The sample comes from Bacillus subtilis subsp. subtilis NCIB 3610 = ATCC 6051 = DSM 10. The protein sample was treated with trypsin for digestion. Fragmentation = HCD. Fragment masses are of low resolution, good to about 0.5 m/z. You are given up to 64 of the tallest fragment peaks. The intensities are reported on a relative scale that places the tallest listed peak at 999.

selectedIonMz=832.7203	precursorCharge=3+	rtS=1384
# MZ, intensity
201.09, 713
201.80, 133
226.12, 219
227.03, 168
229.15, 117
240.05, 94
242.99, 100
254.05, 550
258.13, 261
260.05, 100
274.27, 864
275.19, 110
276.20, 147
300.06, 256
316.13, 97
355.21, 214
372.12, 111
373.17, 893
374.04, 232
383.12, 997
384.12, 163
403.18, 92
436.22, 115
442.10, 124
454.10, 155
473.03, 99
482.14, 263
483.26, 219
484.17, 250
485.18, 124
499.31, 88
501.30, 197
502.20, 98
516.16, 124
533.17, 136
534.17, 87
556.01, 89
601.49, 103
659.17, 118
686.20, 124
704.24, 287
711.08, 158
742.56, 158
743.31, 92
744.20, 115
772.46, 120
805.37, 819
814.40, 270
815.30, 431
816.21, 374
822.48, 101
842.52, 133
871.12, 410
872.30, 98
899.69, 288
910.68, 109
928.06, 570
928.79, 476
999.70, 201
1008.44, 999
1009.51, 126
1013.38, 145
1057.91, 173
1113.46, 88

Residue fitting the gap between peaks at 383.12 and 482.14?
Delta = 99.02; match: valine (V) (residue mass 99.07).

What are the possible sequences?
1. [Gln->pyro-Glu]-QAAEVC[Carbamidomethyl]GGGGGGRPDMAQAGGKQPEK 99%

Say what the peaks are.
1008.44 is y21++; 383.12 is b4+; 373.17 is y3+; 928.06 is y20++; 254.05 is b3+; 871.12 is y18++; 899.69 is y19++; 814.40 is y8+; 482.14 is b5+; 258.13 is y2-H2O+; 484.17 is y4-NH3+; 374.04 is y3+ isotope; 226.12 is a3+; 501.30 is y4+; 1057.91 is y22++; 384.12 is b4+ isotope; 276.20 is y2+; 1013.38 is y10+; 842.52 is y17++; 686.20 is y6+; 372.12 is y7++